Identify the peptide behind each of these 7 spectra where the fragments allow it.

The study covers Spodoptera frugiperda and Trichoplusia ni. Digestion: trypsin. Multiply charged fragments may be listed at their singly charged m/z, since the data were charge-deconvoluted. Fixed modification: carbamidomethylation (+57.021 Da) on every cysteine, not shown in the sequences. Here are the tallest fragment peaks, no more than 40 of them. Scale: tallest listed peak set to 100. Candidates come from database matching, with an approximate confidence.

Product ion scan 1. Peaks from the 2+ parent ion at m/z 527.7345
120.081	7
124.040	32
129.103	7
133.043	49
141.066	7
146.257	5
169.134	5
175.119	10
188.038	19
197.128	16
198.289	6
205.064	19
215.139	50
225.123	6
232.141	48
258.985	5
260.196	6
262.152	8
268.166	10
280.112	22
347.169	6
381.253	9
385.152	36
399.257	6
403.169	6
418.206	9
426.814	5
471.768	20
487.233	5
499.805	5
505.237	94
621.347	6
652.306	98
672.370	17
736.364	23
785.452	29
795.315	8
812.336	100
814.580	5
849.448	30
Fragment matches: 175.119 (y1); 232.141 (y2); 347.169 (y3); 418.206 (y4); 505.237 (y5); 652.306 (y6); 812.336 (y7); 403.169 (b3); 795.315 (y7-NH3); 225.123 (b2-H2O); 385.152 (b3-H2O); 215.139 (a2); 120.081 (imm F); 133.043 (imm C(cam))
Peptide call: ELCFSADGR (0.99)
Theoretical neutral mass: 1053.4549 Da
Precursor mass error: -0.5 ppm
Bond coverage: 7 of 8

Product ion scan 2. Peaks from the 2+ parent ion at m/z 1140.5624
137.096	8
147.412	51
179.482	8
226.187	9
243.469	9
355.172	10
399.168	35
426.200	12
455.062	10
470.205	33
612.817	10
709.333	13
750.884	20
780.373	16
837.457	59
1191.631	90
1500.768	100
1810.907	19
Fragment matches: 837.457 (y8); 1191.631 (y11); 1500.768 (y14); 750.884 (y14++); 1810.907 (y18); 399.168 (b3); 470.205 (b4); 709.333 (b7); 780.373 (b8)
Peptide call: DPWAPAAAPPDPWAPAGHLQSK (0.90)
Theoretical neutral mass: 2279.1124 Da
Precursor mass error: -0.9 ppm
Bond coverage: 6 of 21

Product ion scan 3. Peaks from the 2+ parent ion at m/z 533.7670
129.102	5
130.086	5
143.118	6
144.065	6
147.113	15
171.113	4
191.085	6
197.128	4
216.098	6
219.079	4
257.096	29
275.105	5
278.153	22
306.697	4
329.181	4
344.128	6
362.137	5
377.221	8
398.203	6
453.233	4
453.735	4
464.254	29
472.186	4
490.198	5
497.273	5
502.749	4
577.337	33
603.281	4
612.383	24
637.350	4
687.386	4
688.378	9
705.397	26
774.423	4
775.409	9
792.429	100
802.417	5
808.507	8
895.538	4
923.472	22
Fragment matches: 147.113 (y1); 278.153 (y2); 377.221 (y3); 464.254 (y4); 577.337 (y5); 705.397 (y6); 792.429 (y7); 923.472 (y8); 144.065 (b1); 275.105 (b2); 362.137 (b3); 490.198 (b4); 603.281 (b5); 129.102 (y1-H2O); 130.086 (y1-NH3); 687.386 (y6-H2O); 688.378 (y6-NH3); 774.423 (y7-H2O); 775.409 (y7-NH3); 453.233 (y8-H2O++); 257.096 (b2-H2O); 344.128 (b3-H2O); 472.186 (b4-H2O); 191.085 (internal MS-CO); 216.098 (internal SQ); 219.079 (internal MS); 329.181 (internal SQL); 453.735 (y8-H2O++ iso1)
Peptide call: (ac)-TMSQLSVMK (0.99)
Theoretical neutral mass: 1065.5199 Da
Precursor mass error: -0.4 ppm
Bond coverage: 8 of 8

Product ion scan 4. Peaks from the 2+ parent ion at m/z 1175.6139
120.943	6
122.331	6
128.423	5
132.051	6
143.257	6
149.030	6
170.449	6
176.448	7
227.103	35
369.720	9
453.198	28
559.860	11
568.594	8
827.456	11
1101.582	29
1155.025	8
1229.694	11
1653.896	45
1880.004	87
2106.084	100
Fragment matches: 1101.582 (y10); 1229.694 (y11); 1653.896 (y15); 827.456 (y15++); 1880.004 (y17); 2106.084 (y19); 227.103 (internal PE); 453.198 (internal PEPE)
Peptide call: LMPEPEPEVVKPDKVESIEGK (0.90)
Theoretical neutral mass: 2349.2138 Da
Precursor mass error: -0.2 ppm
Bond coverage: 5 of 20

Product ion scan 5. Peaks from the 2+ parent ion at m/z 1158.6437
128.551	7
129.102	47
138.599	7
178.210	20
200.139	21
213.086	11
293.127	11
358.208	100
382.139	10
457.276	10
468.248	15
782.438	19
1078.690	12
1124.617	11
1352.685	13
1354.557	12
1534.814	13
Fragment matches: 358.208 (y3); 457.276 (y4); 782.438 (y7); 129.102 (y1-H2O); 200.139 (internal AK); 213.086 (internal PD)
Peptide call: LAAKPQLELIDENVPDLVPNK (0.90)
Theoretical neutral mass: 2315.2737 Da
Precursor mass error: -0.4 ppm
Bond coverage: 3 of 20

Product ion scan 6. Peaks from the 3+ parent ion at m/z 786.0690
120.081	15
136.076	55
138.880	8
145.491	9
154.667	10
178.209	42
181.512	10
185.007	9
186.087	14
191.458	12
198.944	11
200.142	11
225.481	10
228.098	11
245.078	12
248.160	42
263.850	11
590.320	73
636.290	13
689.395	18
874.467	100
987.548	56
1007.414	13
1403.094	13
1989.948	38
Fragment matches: 248.160 (y2); 590.320 (y6); 689.395 (y7); 874.467 (y9); 987.548 (y10); 228.098 (b3-H2O); 186.087 (internal GQ); 245.078 (internal DE); 120.081 (imm F); 136.076 (imm Y)
Peptide call: GTSLTLDEFEYILGQVGAVDTK (0.60); something else (0.40)

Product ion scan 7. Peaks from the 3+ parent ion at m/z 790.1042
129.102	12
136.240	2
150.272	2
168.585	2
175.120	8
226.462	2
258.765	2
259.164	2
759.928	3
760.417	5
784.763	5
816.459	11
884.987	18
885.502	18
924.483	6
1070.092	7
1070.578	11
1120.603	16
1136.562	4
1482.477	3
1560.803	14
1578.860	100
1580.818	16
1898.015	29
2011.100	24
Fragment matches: 175.120 (y1); 924.483 (y8); 1136.562 (y10); 759.928 (y13++); 816.459 (y14++); 884.987 (y15++); 1898.015 (y16); 2011.100 (y17); 1070.092 (y18++); 1120.603 (y19++)
Peptide call: KTQLEHILLRPDTYIGSVER (0.99)
Theoretical neutral mass: 2367.2910 Da
Precursor mass error: -0.1 ppm
Bond coverage: 10 of 19